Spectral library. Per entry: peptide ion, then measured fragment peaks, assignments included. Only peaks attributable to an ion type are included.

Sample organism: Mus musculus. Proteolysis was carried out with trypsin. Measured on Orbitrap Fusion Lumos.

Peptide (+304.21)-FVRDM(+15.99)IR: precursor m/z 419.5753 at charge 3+
112.09	0.16 (immonium R-NH3)
120.08	0.56 (immonium F)
158.09	0.24 (y1-NH3)
175.12	1.00 (y1)
271.18	0.19 (y2-NH3)
288.20	0.23 (y2)
305.21	0.58 (cleaved tag)
371.24	0.72 (y3-CH4SO)
424.29	0.24 (a1)
452.28	0.72 (b1)
486.27	0.37 (y4-CH4SO)
551.35	0.09 (b2)
679.46	0.09 (a3)
794.48	0.36 (a4)
822.48	0.27 (b4)
Confidence: 0.99

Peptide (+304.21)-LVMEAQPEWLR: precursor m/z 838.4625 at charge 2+
159.09	0.19 (immonium W)
175.12	0.72 (y1)
227.10	0.16 (PE internal)
288.20	0.15 (y2)
305.21	0.63 (cleaved tag)
390.30	0.39 (a1)
413.18	0.27 (PEW internal)
418.30	1.00 (b1)
457.25	0.10 (y3-NH3)
474.28	0.53 (y3)
489.37	0.10 (a2)
517.37	0.44 (b2)
526.26	0.12 (PEWL internal)
648.41	0.22 (b3)
683.35	0.31 (y5-NH3)
700.38	0.43 (y5)
777.45	0.42 (b4)
828.43	0.17 (y6)
848.48	0.26 (b5)
899.47	0.54 (y7)
976.55	0.41 (b6)
1028.51	0.18 (y8)
1159.56	0.57 (y9)
1202.63	0.13 (b8)
1258.63	0.58 (y10)
Confidence: 0.99

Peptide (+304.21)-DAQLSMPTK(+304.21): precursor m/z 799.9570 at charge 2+
305.21	0.14 (cleaved tag)
420.24	0.38 (b1)
451.32	0.27 (y1)
463.28	0.05 (a2)
491.28	0.16 (b2)
552.37	0.05 (y2)
591.34	0.08 (a3)
619.34	0.43 (b3)
631.41	0.03 (y3-H2O)
649.42	1.00 (y3)
704.43	0.08 (a4)
732.42	0.28 (b4)
780.46	0.22 (y4)
790.95	0.03 (precursor-H2O++)
791.45	0.08 (a5)
819.45	0.50 (b5)
849.48	0.02 (y5-H2O)
867.49	0.24 (y5)
922.50	0.08 (a6)
932.48	0.20 (b6-H2O)
950.49	0.26 (b6)
980.58	0.08 (y6)
1091.61	0.02 (y7-NH3)
1108.63	0.03 (y7)
1148.59	0.03 (b8)
1179.67	0.07 (y8)
Confidence: 0.99

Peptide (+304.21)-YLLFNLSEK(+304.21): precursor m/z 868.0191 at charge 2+
120.08	0.37 (immonium F)
136.08	0.33 (immonium Y)
305.21	1.00 (cleaved tag)
440.28	0.37 (a1)
451.32	0.99 (y1)
468.28	0.89 (b1)
580.36	0.21 (y2)
581.36	0.68 (b2)
667.40	0.51 (y3)
694.44	0.67 (b3)
841.51	0.28 (b4)
1041.59	0.22 (y6)
1155.67	0.31 (b7)
Confidence: 0.99

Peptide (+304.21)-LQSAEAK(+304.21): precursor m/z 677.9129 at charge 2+
305.21	0.96 (cleaved tag)
390.30	0.42 (a1)
418.30	1.00 (b1)
451.32	0.80 (y1)
522.36	0.81 (y2)
546.36	0.68 (b2)
633.39	0.47 (b3)
651.40	0.43 (y3)
704.43	0.52 (b4)
722.43	0.50 (y4)
809.47	0.77 (y5)
833.47	0.89 (b5)
904.51	0.49 (b6)
920.50	0.30 (y6-NH3)
937.53	0.54 (y6)
Confidence: 0.99

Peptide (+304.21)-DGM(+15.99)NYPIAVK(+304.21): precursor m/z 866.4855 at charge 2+
136.08	0.07 (immonium Y)
305.21	0.30 (cleaved tag)
392.25	0.04 (a1)
420.24	0.26 (b1)
451.32	1.00 (y1)
477.26	0.08 (b2)
550.39	0.22 (y2)
560.30	0.04 (b3-CH4SO)
621.42	0.21 (y3)
674.34	0.15 (b4-CH4SO)
738.34	0.07 (b4)
831.56	0.33 (y5)
834.49	0.06 (precursor-CH4SO++)
837.40	0.28 (b5-CH4SO)
873.41	0.07 (a5)
901.40	0.14 (b5)
1047.54	0.11 (b7-CH4SO)
1118.58	0.07 (b8-CH4SO)
Confidence: 0.99